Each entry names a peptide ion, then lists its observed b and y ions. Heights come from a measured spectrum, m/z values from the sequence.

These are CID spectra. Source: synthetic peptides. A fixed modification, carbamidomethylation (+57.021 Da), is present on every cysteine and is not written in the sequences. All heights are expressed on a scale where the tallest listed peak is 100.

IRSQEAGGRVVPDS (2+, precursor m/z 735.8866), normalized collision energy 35
{"mz": 318.130, "i": 2.0} = y3
{"mz": 478.257, "i": 5.0} = b9^2
{"mz": 527.791, "i": 2.0} = b10^2
{"mz": 577.325, "i": 9.0} = b11^2
{"mz": 614.326, "i": 5.0} = b5
{"mz": 625.852, "i": 1.0} = b12^2
{"mz": 683.365, "i": 100.0} = b13^2
{"mz": 685.363, "i": 2.0} = b6
{"mz": 857.448, "i": 5.0} = y9
{"mz": 1201.581, "i": 3.0} = y12

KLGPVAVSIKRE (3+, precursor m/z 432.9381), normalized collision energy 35
{"mz": 242.186, "i": 1.0} = b2
{"mz": 273.174, "i": 2.0} = y4^2
{"mz": 304.162, "i": 3.0} = y2
{"mz": 316.690, "i": 10.0} = y5^2
{"mz": 366.224, "i": 5.0} = y6^2
{"mz": 401.743, "i": 3.0} = y7^2
{"mz": 495.329, "i": 2.0} = b5
{"mz": 499.803, "i": 8.0} = y9^2
{"mz": 528.314, "i": 100.0} = y10^2
{"mz": 545.341, "i": 5.0} = y4
{"mz": 566.366, "i": 9.0} = b6
{"mz": 575.377, "i": 4.0} = b11^2
{"mz": 584.856, "i": 83.0} = y11^2
{"mz": 632.373, "i": 17.0} = y5
{"mz": 665.434, "i": 2.0} = b7
{"mz": 731.441, "i": 4.0} = y6
{"mz": 802.478, "i": 3.0} = y7

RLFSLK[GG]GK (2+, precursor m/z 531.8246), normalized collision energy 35
{"mz": 204.134, "i": 30.0} = y2
{"mz": 270.192, "i": 6.0} = b2
{"mz": 417.261, "i": 22.0} = b3
{"mz": 430.261, "i": 9.0} = b6^2
{"mz": 446.272, "i": 36.0} = y3
{"mz": 458.772, "i": 7.0} = b7^2
{"mz": 504.293, "i": 13.0} = b4
{"mz": 559.356, "i": 6.0} = y4
{"mz": 617.377, "i": 62.0} = b5
{"mz": 646.388, "i": 15.0} = y5
{"mz": 793.457, "i": 12.0} = y6
{"mz": 859.515, "i": 100.0} = b6
{"mz": 906.541, "i": 12.0} = y7
{"mz": 916.536, "i": 48.0} = b7

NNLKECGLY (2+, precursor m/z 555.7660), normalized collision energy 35
{"mz": 182.081, "i": 40.0} = y1
{"mz": 229.093, "i": 30.0} = b2
{"mz": 342.177, "i": 40.0} = b3
{"mz": 465.229, "i": 80.0} = b8^2
{"mz": 759.345, "i": 10.0} = b6
{"mz": 769.355, "i": 70.0} = y6
{"mz": 816.367, "i": 20.0} = b7
{"mz": 882.439, "i": 50.0} = y7
{"mz": 929.451, "i": 100.0} = b8

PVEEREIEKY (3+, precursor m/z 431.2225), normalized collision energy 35
{"mz": 182.081, "i": 11.0} = y1
{"mz": 197.128, "i": 10.0} = b2
{"mz": 306.161, "i": 2.0} = b5^2
{"mz": 310.176, "i": 4.0} = y2
{"mz": 326.171, "i": 5.0} = b3
{"mz": 370.682, "i": 4.0} = b6^2
{"mz": 419.227, "i": 12.0} = y6^2
{"mz": 439.219, "i": 1.0} = y3
{"mz": 455.214, "i": 1.0} = b4
{"mz": 483.748, "i": 19.0} = y7^2
{"mz": 491.746, "i": 10.0} = b8^2
{"mz": 548.269, "i": 100.0} = y8^2
{"mz": 552.303, "i": 1.0} = y4
{"mz": 555.793, "i": 10.0} = b9^2
{"mz": 597.804, "i": 38.0} = y9^2
{"mz": 740.357, "i": 1.0} = b6
{"mz": 853.441, "i": 3.0} = b7
{"mz": 982.484, "i": 6.0} = b8

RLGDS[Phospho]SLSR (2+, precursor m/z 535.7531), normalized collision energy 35
{"mz": 175.119, "i": 11.0} = y1
{"mz": 262.151, "i": 24.0} = y2
{"mz": 270.192, "i": 53.0} = b2
{"mz": 305.123, "i": 2.0} = b5^2
{"mz": 315.136, "i": 2.0} = y5^2
{"mz": 327.214, "i": 4.0} = b3
{"mz": 375.235, "i": 8.0} = y3
{"mz": 401.161, "i": 4.0} = y7^2
{"mz": 442.241, "i": 100.0} = b4
{"mz": 448.697, "i": 2.0} = b8^2
{"mz": 457.703, "i": 9.0} = y8^2
{"mz": 462.267, "i": 74.0} = y4
{"mz": 609.239, "i": 10.0} = b5
{"mz": 629.265, "i": 41.0} = y5
{"mz": 744.292, "i": 1.0} = y6
{"mz": 801.314, "i": 44.0} = y7
{"mz": 809.355, "i": 10.0} = b7
{"mz": 896.387, "i": 4.0} = b8
{"mz": 914.398, "i": 7.0} = y8

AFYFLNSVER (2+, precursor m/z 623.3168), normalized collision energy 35
{"mz": 219.113, "i": 17.0} = b2
{"mz": 304.162, "i": 17.0} = y2
{"mz": 382.176, "i": 32.0} = b3
{"mz": 403.230, "i": 12.0} = y3
{"mz": 432.732, "i": 1.0} = y7^2
{"mz": 490.262, "i": 38.0} = y4
{"mz": 514.264, "i": 100.0} = y8^2
{"mz": 529.245, "i": 28.0} = b4
{"mz": 587.798, "i": 12.0} = y9^2
{"mz": 604.305, "i": 100.0} = y5
{"mz": 642.329, "i": 45.0} = b5
{"mz": 717.389, "i": 65.0} = y6
{"mz": 756.372, "i": 19.0} = b6
{"mz": 843.404, "i": 5.0} = b7
{"mz": 864.457, "i": 79.0} = y7
{"mz": 942.472, "i": 7.0} = b8
{"mz": 1027.521, "i": 55.0} = y8
{"mz": 1071.515, "i": 7.0} = b9

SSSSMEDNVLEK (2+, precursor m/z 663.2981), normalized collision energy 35
{"mz": 262.103, "i": 2.0} = b3
{"mz": 276.155, "i": 13.0} = y2
{"mz": 349.135, "i": 3.0} = b4
{"mz": 389.239, "i": 29.0} = y3
{"mz": 480.176, "i": 12.0} = b5
{"mz": 488.308, "i": 9.0} = y4
{"mz": 489.234, "i": 10.0} = y8^2
{"mz": 532.750, "i": 4.0} = y9^2
{"mz": 576.266, "i": 62.0} = y10^2
{"mz": 602.351, "i": 18.0} = y5
{"mz": 609.218, "i": 9.0} = b6
{"mz": 619.782, "i": 6.0} = y11^2
{"mz": 717.378, "i": 47.0} = y6
{"mz": 724.245, "i": 9.0} = b7
{"mz": 838.288, "i": 3.0} = b8
{"mz": 846.420, "i": 100.0} = y7
{"mz": 937.357, "i": 18.0} = b9
{"mz": 977.461, "i": 40.0} = y8
{"mz": 1050.441, "i": 14.0} = b10
{"mz": 1064.493, "i": 31.0} = y9
{"mz": 1151.525, "i": 19.0} = y10
{"mz": 1179.483, "i": 18.0} = b11